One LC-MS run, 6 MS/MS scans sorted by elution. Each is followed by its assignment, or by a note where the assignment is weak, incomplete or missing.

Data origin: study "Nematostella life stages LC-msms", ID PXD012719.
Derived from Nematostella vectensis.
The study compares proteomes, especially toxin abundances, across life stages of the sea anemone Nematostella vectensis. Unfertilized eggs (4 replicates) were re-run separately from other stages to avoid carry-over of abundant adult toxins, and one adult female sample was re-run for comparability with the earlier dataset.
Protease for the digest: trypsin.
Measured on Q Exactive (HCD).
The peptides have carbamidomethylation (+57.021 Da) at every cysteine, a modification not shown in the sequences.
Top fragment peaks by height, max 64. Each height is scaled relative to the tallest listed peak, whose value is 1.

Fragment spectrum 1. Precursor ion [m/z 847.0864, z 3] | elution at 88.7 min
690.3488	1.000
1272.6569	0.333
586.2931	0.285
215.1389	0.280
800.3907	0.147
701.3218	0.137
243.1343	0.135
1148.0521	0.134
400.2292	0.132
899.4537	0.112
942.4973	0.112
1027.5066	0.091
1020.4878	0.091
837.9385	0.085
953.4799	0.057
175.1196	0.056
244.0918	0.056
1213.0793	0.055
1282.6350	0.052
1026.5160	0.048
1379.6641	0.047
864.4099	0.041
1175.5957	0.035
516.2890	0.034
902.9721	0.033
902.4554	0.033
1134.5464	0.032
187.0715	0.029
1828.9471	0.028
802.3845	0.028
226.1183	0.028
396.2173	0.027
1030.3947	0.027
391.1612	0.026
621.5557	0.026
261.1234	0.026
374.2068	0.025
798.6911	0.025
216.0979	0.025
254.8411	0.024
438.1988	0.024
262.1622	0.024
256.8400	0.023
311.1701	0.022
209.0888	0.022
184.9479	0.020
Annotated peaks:
mz,ion
175.12,y1 +R
400.23,y4 +GPA
586.29,y6 +GE
701.32,y7 +D
800.39,y8 +V
899.45,y9 +V
1175.60,y11 +YI
1272.66,y12 +P
902.46,y17++
1026.52,y19++ +FT
1148.05,y22++ +GGE
243.13,b2 +IE
215.14,a2
187.07,int. EG
216.10,int. TN
226.12,int. GPA
244.09,int. EGG
261.12,int. PY
374.21,int. PYI
391.16,int. GGEF
ID: IEGGEFTMGTNKPYIVVDGEGPAR isolated at M+2 [90%]
Molecular formula: C111H173N29O37S | Theoretical neutral mass: 2536.2268 Da

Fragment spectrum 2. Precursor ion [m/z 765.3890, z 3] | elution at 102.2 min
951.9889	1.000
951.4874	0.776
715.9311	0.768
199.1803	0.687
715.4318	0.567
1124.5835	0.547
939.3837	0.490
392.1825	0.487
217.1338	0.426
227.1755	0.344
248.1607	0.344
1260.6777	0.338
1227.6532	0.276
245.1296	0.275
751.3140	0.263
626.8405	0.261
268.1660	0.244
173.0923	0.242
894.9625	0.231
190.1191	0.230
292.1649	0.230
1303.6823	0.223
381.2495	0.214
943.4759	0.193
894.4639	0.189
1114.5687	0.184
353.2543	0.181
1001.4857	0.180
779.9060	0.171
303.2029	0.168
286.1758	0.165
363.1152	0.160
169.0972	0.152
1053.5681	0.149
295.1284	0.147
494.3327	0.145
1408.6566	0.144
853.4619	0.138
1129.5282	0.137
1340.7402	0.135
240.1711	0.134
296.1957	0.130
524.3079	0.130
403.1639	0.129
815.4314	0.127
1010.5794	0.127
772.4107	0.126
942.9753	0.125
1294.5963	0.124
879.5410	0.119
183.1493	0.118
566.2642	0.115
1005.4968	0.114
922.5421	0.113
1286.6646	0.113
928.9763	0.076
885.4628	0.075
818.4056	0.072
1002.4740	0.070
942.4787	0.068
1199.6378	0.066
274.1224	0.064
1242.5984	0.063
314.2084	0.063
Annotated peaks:
mz,ion
295.13,y2 +FE
392.18,y3 +P
268.17,b3 +GPI
381.25,b4 +L
494.33,b5 +I
779.91,b14++
815.43,b15++ +A
894.46,b17++ +TG
951.49,b18++ +N
885.46,b17-H2O++
942.48,b18-H2O++
942.98,b18-NH3++
240.17,a3
353.25,a4
894.96,b17++ iso1
943.48,b18-NH3++ iso1
951.99,b18++ iso1
ID: GPILINDNKDHLLDATGNPFE isolated at M+1 [90%]
Molecular formula: C101H157N27O34 | Theoretical neutral mass: 2292.1386 Da

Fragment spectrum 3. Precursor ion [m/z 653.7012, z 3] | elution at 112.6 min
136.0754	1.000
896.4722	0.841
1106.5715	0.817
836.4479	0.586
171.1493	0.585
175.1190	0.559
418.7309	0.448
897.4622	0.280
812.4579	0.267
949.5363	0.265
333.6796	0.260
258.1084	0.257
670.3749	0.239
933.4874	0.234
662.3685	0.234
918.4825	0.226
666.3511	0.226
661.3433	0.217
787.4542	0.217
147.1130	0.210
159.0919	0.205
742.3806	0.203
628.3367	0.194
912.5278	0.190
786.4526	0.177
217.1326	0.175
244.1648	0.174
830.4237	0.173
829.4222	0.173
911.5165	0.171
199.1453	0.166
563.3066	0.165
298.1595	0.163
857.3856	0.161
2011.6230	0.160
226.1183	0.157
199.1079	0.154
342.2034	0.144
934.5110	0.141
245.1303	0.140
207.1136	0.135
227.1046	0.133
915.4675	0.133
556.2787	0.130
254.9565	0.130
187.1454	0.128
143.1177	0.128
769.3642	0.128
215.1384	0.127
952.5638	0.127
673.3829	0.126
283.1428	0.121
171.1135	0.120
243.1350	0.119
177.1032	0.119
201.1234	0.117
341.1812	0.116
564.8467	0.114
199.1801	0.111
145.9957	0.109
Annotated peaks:
mz,ion
147.11,y1 +K
896.47,y7
298.16,b5++
666.35,b6 +A
333.68,b6++
836.45,b8 +IG
418.73,b8++
949.54,b9 +L
136.08,immonium Y
159.09,immonium W
ID: RGHIMAIGLIPFYGWVK isolated at M+1 [70%]

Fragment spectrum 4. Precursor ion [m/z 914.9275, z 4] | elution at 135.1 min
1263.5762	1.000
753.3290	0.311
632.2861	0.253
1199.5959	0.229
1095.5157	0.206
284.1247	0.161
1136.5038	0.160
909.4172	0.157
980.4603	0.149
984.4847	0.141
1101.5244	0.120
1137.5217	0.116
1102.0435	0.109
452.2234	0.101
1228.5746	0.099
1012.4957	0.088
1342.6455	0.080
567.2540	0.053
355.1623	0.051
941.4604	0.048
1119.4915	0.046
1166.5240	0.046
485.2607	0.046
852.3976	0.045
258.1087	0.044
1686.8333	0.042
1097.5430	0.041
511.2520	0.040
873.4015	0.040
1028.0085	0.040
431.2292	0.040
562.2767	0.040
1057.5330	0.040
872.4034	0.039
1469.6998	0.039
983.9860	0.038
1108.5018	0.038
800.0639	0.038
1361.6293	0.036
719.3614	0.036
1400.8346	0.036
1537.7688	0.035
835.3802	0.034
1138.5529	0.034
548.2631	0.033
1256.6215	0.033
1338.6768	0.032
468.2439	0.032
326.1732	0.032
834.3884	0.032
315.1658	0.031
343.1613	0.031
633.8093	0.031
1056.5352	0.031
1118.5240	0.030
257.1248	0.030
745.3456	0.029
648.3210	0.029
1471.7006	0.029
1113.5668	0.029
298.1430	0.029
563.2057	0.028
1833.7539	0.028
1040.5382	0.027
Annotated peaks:
mz,ion
452.22,y3 +NYR
567.25,y4 +D
284.12,y4++
753.33,y5 +W
852.40,y6 +V
909.42,y7 +G
980.46,y8 +A
1166.52,y10 +AD
1263.58,y11 +P
632.29,y11++
485.26,b4
648.32,b5 +Y
719.36,b6 +A
834.39,b7 +D
1136.50,b10 +SNT
835.38,y6-NH3
745.35,y13-H2O++
1119.49,b10-NH3
1471.70,b14-NH3
258.11,int. GEA
343.16,int. DAGV
355.16,int. PADA
468.24,int. PVGVD
511.25,int. PADAGV
ID: LLEEYADSNTPVGVDLSSGEAMIPADAGVWDNYR isolated at M+2 [85%]
Molecular formula: C159H240N40O57S | Theoretical neutral mass: 3653.6832 Da

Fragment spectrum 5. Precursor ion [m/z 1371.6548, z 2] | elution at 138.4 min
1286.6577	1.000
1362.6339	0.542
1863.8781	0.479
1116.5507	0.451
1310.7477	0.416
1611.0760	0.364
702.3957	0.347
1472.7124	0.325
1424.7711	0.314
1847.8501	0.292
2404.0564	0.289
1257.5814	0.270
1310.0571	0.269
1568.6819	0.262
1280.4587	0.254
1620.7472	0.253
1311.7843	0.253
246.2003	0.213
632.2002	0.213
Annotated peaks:
mz,ion
702.40,y6
1116.55,y9 +YNH
1286.66,y11 +GI
1472.71,y12 +W
1863.88,y15 +EDF
1257.58,y21++
1362.63,parent-NH3++
ID: NITSFDTVEDFWGIYNHIQQASR isolated at M+1 [90%]
Molecular formula: C123H177N33O39 | Theoretical neutral mass: 2740.2881 Da

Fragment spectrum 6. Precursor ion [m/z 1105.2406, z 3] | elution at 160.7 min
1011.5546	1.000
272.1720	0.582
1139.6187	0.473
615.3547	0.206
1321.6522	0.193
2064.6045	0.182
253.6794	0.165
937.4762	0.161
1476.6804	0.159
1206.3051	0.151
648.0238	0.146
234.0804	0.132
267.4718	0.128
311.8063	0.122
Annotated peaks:
mz,ion
272.17,y2 +PR
615.35,y5 +TLE
1011.55,y8 +PLW
1139.62,y9 +Q
ID: YSNFVGFPIYLNGVCINTIQPLWTLEPR isolated at M+2 [50%]; else YSNFVGFPIYLN(+0.98)GVCINTIQPLWTLEPR isolated at M+1 [5%]